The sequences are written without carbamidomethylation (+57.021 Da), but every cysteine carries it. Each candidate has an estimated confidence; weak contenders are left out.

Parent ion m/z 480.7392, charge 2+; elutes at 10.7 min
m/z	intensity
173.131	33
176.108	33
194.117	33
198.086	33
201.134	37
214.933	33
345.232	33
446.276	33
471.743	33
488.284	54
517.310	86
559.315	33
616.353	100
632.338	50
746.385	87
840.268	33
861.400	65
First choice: VDNDATVAR
Confidence: confident
Modified residues: none; Elemental formula: C38H65N13O16; Matched intensity: 44%; Bond coverage: 5 of 8; Neutral mass: 959.464 Da
Assigned peaks: 446.276 -> y4 | 471.743 -> p-H2O^2 | 517.310 -> y5 | 632.338 -> y6 | 746.385 -> y7 | 861.400 -> y8

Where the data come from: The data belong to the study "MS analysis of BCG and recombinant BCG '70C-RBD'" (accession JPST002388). Recorded for this sample: organism: Mycobacterium bovis BCG; medium: Sauton medium; extract: SDS-PAGE gel band, in-gel trypsin digest. Proteolysis: trypsin. The peptides were measured on TripleTOF 5600.